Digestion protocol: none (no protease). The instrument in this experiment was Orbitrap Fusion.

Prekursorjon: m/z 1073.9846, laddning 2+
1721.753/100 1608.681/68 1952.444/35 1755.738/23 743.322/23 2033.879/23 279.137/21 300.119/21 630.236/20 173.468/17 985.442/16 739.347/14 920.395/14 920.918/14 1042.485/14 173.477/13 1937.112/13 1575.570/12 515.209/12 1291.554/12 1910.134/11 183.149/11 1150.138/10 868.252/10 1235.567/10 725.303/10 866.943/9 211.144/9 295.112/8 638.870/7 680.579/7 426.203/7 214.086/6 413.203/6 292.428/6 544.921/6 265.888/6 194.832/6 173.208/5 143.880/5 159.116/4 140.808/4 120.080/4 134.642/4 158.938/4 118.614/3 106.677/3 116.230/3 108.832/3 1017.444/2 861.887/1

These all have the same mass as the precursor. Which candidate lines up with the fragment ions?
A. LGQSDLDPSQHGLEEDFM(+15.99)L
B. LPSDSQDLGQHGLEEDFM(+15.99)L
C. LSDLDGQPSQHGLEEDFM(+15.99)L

(B)

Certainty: confident
Fragment assignments: 120.080 = imm. F | 183.149 = a2 | 211.144 = b2 | 279.137 = y2 | 300.119 = internal PSD | 413.203 = b4 | 426.203 = y3 | 515.209 = internal PSDSQ | 630.236 = internal PSDSQD | 725.303 = b7-H2O | 739.347 = b14++ | 743.322 = b7 | 985.442 = y18-CH4SO++ | 1017.444 = y18++ | 1042.485 = y9-CH4SO | 1235.567 = b12 | 1291.554 = y11 | 1721.753 = b16 | 2033.879 = y18